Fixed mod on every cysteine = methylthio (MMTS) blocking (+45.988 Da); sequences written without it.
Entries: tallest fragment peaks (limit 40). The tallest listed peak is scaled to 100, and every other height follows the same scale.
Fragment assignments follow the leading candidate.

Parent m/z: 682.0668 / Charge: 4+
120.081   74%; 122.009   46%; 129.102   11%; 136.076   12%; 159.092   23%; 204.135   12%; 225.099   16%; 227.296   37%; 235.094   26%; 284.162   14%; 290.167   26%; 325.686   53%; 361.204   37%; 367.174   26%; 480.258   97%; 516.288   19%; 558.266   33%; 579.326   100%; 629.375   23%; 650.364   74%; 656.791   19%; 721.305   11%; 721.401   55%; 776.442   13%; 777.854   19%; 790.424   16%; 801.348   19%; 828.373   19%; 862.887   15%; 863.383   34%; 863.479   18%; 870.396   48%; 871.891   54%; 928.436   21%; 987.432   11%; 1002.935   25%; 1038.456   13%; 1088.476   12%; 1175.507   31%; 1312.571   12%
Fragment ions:
204.135: y2
558.266: y5
801.348: y7
987.432: y8
1088.476: y9
1175.507: y10
1312.571: y11
656.791: y11++
721.305: y12++
777.854: y13++
828.373: y14++
871.891: y15++
928.436: y16++
1002.935: y17++
1038.456: y18++
225.099: b2
367.174: b4
480.258: b5
579.326: b6
290.167: b6++
650.364: b7
325.686: b7++
721.401: b8
361.204: b8++
870.396: b9
129.102: y1-H2O
862.887: y15-H2O++
159.092: imm W
First choice: HSAALVAACISTIEHSTWNESNH[Oxidation]GK, probability 70%
Precursor neutral mass: 2724.238 Da

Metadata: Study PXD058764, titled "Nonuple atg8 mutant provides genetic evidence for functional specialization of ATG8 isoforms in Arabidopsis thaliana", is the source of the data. The sample derives from Arabidopsis thaliana. Sample details: strain: Col-0; material: seedlings, 7-day-old; extract: streptavidin pull-down of biotinylated proteins, on-bead trypsin digest. enzyme=trypsin. MS instrument: Orbitrap Exploris 480 | fragmentation: HCD.